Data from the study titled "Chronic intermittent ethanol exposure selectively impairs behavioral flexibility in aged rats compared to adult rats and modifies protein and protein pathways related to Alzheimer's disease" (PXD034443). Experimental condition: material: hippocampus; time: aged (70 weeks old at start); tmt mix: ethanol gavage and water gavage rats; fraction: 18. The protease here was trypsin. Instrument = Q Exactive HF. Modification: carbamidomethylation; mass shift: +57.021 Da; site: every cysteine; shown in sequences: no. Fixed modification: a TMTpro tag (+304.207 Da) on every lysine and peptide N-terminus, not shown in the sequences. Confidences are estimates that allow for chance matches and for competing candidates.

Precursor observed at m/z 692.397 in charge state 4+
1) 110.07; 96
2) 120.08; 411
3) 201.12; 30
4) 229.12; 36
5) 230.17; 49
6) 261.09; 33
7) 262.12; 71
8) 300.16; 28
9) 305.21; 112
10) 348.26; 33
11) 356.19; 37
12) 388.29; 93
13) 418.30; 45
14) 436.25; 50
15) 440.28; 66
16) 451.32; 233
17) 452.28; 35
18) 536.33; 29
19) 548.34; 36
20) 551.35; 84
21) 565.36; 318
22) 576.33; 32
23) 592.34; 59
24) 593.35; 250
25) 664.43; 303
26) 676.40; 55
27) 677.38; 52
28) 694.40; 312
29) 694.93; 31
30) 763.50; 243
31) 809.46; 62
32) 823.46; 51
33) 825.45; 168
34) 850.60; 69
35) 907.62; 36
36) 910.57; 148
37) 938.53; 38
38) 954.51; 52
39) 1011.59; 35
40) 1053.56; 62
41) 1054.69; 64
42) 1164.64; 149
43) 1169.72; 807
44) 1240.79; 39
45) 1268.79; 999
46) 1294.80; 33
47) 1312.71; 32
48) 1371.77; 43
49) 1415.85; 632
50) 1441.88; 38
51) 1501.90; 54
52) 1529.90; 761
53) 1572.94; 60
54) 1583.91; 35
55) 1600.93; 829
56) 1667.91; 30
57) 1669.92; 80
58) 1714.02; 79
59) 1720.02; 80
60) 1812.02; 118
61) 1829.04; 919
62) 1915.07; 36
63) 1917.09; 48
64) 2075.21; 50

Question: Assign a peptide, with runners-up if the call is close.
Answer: LKGFDVFNALDLMENK
Confidence: firm, 99%
Alternatives: nothing close

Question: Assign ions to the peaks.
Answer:
ion	m/z
y1	451.32
y2	565.36
y3	694.40
y4	825.45
y5	938.53
y6	1053.56
b1	418.30
b2	850.60
b3	907.62
b4	1054.69
b5	1169.72
b6	1268.79
b7	1415.85
b8	1529.90
b9	1600.93
b10	1714.02
b11	1829.04
y2-17	548.34
y3-18	676.40
y3-17	677.38
b9-17	1583.91
b11-17	1812.02
a6	1240.79
a8	1501.90
a9	1572.94
internal LD-28	201.12
internal LD	229.12
internal ME	261.09
internal FN	262.12
internal ALD	300.16
imm(F)	120.08
cleaved tag	305.21